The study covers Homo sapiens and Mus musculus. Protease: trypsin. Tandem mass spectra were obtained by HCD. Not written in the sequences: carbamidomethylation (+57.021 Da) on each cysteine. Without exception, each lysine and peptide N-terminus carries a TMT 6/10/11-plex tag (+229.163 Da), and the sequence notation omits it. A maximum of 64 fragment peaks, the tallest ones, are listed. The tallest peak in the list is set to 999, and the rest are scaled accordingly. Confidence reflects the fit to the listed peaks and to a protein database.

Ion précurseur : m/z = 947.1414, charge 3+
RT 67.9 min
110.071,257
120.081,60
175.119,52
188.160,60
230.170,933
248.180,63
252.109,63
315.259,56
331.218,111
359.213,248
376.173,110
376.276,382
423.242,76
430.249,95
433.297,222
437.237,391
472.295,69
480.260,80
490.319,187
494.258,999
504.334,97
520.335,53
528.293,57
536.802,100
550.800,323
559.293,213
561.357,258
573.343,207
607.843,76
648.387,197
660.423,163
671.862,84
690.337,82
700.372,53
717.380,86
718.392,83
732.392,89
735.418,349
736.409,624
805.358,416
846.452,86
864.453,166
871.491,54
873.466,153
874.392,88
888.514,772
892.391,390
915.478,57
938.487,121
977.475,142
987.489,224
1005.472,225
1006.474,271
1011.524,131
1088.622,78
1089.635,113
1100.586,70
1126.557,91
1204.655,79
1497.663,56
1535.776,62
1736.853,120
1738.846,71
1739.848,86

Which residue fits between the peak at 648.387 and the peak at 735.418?
The distance between the peaks is 87.031, which fits the residue mass of serine (S), 87.032.

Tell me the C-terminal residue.
K = lysine.

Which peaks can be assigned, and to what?
110.071 Imm-H | 120.081 Imm-F | 230.170 whole tag | 252.109 int(HN) | 315.259 a1+ | 376.276 y1+ | 433.297 y2+ | 437.237 b5++ | 472.295 b2+ | 494.258 b6++ | 504.334 y3+ | 550.800 b7++ | 561.357 y4+ | 573.343 b3+ | 648.387 y5+ | 671.862 b9++ | 700.372 b10++ | 718.392 b4-H2O+ | 735.418 y6+ | 736.409 b4+ | 805.358 y14-NH3++ | 846.452 y7-H2O+ | 873.466 b5+ | 1011.524 y8+ | 1100.586 b7+ | 1126.557 y9+

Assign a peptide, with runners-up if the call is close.
  IETYHNLLEGGQEDFESSGAGK - high, 99%

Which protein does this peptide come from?
Keratin, type I cytoskeletal 9 (KRT9, P35527, Homo sapiens), residues 451 to 472.

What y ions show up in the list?
y1, y2, y3, y4, y5, y6, y8 and y9.

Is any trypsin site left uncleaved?
Missed sites: 0.

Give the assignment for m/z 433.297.
That's y2+ at m/z 433.297, in other words the last 2 residues (GK), charge 1+.